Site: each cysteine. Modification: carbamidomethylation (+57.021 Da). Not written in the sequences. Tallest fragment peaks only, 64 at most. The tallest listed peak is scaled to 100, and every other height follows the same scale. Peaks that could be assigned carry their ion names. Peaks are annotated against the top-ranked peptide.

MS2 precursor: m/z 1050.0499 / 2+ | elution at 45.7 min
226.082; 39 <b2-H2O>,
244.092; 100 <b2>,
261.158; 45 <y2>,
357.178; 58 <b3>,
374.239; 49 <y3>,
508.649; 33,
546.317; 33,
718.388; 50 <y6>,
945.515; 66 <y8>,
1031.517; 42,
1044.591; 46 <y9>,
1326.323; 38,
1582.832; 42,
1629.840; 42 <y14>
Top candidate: ENILNDNEIVNIMNVLNK
Confidence: 0.90
Mods: none
Calculated mass: 2098.0729 Da
Mass error: +5.9 ppm
Share of listed intensity explained: 72%
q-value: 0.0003
Observed mass: 2098.085 Da
Residues the ladder does not order: E1-N2, N5-I9, N11-I12, M13-V15, N17-K18

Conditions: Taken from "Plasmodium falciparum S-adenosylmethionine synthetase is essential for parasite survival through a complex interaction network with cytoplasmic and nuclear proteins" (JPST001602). Conditions of this sample: organism: Plasmodium falciparum; strain: NF54; extract: streptavidin pull-down of biotinylated proteins; method: nanoLC-MS/MS Orbitrap Exploris 480 DDA positive mode. The digestion used trypsin. Fragmentation by HCD.